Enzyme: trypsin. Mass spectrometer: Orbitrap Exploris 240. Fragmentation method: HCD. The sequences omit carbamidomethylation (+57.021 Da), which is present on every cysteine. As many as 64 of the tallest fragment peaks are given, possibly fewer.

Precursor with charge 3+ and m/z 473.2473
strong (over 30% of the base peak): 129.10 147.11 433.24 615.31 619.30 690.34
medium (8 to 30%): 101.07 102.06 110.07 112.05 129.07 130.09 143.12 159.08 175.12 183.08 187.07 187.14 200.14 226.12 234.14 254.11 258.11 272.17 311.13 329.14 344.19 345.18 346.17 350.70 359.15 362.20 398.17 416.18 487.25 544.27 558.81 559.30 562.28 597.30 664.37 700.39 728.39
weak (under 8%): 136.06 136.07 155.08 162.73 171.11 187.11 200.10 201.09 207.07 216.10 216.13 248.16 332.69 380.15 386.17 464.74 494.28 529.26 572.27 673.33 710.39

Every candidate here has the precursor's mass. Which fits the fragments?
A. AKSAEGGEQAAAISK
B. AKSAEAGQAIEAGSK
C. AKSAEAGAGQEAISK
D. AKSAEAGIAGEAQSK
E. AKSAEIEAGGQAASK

D, namely AKSAEAGIAGEAQSK.

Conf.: 0.99
Peak labels:
imm. Q 101.07
imm. E 102.06
int AG 129.07
y1-H2O 129.10
y1-NH3 130.09
int GI-CO 143.12
y1 147.11
int SA 159.08
int GI 171.11
int AE-H2O 183.08
int GE 187.07
int AQ 200.10
b2 200.14
int AE 201.09
int QS 216.10
y2-H2O 216.13
y2 234.14
int EAG 258.11
int EAQ-H2O 311.13
int EAQ 329.14
y3-H2O 344.19
y3-NH3 345.18
int SAEA 359.15
y3 362.20
int GEAQ 386.17
int EAQS 416.18
y4 433.24
b5 487.25
y5-H2O 544.27
y5 562.28
b7-H2O 597.30
b7 615.31
y6 619.30
y7 690.34
b8-H2O 710.39
b8 728.39